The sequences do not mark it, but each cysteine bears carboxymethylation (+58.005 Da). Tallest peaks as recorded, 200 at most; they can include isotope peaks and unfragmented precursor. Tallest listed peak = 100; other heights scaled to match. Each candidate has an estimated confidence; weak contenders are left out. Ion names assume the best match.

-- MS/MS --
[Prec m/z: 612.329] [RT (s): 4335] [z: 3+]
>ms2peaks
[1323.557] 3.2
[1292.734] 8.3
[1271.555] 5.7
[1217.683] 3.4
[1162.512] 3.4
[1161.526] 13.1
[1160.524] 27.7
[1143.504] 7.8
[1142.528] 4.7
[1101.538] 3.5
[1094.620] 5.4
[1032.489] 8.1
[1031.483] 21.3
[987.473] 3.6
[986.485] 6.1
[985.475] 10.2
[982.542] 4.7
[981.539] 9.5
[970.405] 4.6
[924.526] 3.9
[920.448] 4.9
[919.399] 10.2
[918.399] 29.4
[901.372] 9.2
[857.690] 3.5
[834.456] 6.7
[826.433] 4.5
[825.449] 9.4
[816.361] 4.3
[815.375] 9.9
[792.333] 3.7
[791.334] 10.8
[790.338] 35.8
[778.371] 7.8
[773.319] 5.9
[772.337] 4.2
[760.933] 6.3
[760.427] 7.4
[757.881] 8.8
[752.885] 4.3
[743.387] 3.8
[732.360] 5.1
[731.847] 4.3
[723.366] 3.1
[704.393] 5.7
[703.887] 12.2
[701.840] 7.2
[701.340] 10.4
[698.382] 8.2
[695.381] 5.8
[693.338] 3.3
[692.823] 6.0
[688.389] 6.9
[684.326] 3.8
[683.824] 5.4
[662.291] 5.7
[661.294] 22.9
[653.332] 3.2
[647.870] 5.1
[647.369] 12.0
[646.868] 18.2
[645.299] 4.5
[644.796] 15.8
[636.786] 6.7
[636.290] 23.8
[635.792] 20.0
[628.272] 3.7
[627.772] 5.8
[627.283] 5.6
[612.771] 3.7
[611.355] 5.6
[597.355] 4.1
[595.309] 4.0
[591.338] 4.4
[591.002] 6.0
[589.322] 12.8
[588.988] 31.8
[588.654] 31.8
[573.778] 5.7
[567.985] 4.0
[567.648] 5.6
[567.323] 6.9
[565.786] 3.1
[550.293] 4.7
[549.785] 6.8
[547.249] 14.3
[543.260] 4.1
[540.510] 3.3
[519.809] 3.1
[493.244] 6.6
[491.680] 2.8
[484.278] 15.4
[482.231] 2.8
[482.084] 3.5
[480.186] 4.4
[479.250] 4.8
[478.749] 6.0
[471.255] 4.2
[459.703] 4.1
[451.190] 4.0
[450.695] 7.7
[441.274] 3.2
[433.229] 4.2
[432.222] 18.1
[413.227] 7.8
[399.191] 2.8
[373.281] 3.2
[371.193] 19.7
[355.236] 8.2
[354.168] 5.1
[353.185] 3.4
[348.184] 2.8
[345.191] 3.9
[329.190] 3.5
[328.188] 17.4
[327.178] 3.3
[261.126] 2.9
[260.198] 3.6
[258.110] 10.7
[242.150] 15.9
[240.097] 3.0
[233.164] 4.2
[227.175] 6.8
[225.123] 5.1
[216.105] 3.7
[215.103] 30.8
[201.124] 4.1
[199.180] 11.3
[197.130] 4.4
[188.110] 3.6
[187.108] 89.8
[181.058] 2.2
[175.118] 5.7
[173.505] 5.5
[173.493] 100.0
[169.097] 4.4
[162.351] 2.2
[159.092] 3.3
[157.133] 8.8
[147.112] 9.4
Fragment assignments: y1 at 147.112, y2 at 260.198, y3 at 373.281, y6 at 688.389, y7 at 825.449, y7^2 at 413.227, y8 at 924.526, y9 at 981.539, y10 at 1094.620, y12 at 1292.734, y12^2 at 646.868, y13^2 at 703.887, y14^2 at 760.427, y16^3 at 588.654, b2 at 169.097, b5 at 543.260, b14^2 at 731.847, y13-NH3^2 at 695.381, b11-NH3^2 at 565.786, y16^3 isotope at 588.988, y16^3 2nd isotope at 589.322, y12^2 isotope at 647.369, y12^2 2nd isotope at 647.870, y13^2 isotope at 704.393, y14^2 isotope at 760.933, y9 isotope at 982.542
Peptide: APM[Oxidation]LNPTLGVHEADLLK
Estimated confidence: fairly confident
Elemental formula: C81H135N21O25S; Matched intensity: 19%; Bonds covered: 13 of 16; Measured neutral mass: 1833.965 Da

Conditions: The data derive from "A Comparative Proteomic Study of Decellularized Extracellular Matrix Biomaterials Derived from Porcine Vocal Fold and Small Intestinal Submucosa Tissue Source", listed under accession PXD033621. Organism: Sus scrofa. Experimental condition: material: vocal fold; treatment: decellularized. Protease for the digest: trypsin. Instrument of acquisition: Orbitrap Fusion.